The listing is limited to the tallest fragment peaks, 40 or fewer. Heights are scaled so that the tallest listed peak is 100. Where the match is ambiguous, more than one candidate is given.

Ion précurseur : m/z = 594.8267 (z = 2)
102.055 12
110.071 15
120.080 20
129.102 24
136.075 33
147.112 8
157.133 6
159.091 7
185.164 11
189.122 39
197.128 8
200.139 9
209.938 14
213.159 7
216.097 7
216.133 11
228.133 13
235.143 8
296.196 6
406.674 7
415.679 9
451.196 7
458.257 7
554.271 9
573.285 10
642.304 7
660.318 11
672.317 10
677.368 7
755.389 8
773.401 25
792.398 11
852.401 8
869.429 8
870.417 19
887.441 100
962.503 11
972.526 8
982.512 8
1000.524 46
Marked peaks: y2 at 189.122, b2 at 216.133, b4 at 458.257, b5 at 573.285, b6 at 660.318, b7 at 773.401, b8 at 887.441, b9 at 1000.524, b6-H2O at 642.304, b7-H2O at 755.389, b8-H2O at 869.429, b8-NH3 at 870.417, b9-H2O at 982.512, a9 at 972.526, internal IV-CO at 185.164, internal LN-CO at 200.139, internal IV at 213.159, internal LN at 228.133, immonium E at 102.055
Peptide call: SKLEDSLNIVA
Confidence: 0.99
Lower-ranked matches: n/a
Formula: C51H89N13O19
Bond coverage: 7 of 10
From protein: Rootletin-like isoform X1 (LOC116290534, A0A6P8HCS5)
Residues: 2081-2091
Cleavage: one end was not made by the enzyme
Residues the ladder does not order: S1-K2, L3-E4, V10-A11

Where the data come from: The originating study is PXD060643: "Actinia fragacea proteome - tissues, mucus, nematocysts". Organism: Actinia fragacea. Recorded for this sample: extract: SDT buffer protein extract, trypsin digest. Digestion: trypsin. Peptides were fragmented with HCD and the spectra were recorded on Q Exactive HF.